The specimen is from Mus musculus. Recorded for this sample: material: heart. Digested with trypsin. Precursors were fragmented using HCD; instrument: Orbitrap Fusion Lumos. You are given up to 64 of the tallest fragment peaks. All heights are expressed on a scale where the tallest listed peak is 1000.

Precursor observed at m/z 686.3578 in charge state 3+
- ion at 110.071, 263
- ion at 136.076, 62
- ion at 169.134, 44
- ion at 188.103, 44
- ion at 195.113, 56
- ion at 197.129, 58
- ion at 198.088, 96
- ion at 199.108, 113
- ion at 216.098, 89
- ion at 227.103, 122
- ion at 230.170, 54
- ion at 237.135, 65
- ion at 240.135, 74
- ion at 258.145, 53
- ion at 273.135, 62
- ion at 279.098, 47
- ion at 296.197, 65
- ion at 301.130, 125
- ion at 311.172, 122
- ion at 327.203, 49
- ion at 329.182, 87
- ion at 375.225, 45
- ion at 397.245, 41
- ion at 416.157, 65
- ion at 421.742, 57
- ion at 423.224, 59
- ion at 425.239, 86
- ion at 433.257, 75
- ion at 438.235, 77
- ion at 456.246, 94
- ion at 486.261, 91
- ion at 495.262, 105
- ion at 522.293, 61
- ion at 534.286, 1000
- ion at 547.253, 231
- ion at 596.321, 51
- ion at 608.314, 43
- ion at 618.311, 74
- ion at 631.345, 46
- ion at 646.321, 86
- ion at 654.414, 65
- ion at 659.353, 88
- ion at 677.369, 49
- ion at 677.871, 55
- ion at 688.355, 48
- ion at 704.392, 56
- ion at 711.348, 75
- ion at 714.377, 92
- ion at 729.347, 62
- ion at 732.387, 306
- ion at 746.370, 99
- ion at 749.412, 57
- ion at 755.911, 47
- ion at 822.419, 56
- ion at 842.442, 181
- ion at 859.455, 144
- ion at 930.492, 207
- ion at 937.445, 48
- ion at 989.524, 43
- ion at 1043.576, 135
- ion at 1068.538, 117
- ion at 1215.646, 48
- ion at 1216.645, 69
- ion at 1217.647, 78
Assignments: y4 = 547.253 | y5 +V = 646.321 | y7 +PV = 842.442 | y9 +PE = 1068.538 | b7 = 989.524 | b7 2+ = 495.262 | b9 2+ +PE = 608.314 | b12 2+ +PVV = 755.911 | b6-H2O 2+ = 421.742 | b7-H2O 2+ = 486.261 | int(PVV) = 296.197 | int(HYD) = 416.157 | int(PEPV) = 423.224 | int(EPVV) = 425.239 | int(PVVH) = 433.257 | int(PEPVV) = 522.293 | int(PVVHY) = 596.321 | int(PEPVVH) = 659.353 | int(PVVHYD) = 711.348 | Imm-H = 110.071 | Imm-Y = 136.076
Proposed sequence: GGDPTK[TMTpro]EPEPVVHYDI
Match probability: 55%